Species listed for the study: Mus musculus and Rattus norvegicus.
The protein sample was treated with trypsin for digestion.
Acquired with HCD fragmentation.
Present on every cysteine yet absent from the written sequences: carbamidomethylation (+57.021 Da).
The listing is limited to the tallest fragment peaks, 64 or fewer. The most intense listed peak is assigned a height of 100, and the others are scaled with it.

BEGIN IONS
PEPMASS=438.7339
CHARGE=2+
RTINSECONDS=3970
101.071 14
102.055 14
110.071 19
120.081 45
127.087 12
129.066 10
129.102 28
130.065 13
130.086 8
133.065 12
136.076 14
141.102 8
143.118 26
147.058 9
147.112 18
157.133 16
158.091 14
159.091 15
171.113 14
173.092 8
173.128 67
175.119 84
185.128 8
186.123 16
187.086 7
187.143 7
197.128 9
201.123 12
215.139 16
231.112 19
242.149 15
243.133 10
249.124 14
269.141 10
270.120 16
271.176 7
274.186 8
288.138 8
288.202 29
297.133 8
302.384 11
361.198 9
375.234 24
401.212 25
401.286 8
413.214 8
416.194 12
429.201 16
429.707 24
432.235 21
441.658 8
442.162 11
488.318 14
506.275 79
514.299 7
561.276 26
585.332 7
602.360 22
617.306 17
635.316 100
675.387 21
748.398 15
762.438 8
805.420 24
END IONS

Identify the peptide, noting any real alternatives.
AGLEMSLR - secure

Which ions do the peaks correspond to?
175.119 y1
288.202 y2
375.234 y3
506.275 y4
635.316 y5
748.398 y6
805.420 y7
129.066 b2
242.149 b3
158.091 y1-17
271.176 y2-17
617.306 y5-18
101.071 a2
102.055 imm E

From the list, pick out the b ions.
b2 and b3.

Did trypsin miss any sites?
No missed sites.

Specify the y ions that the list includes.
y1, y2, y3, y4, y5, y6 and y7.

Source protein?
Frmpd3 (Frmpd3, A0A3G0YW97, Mus musculus), residues 911 to 918; the same sequence is also encoded elsewhere (other genes: 1).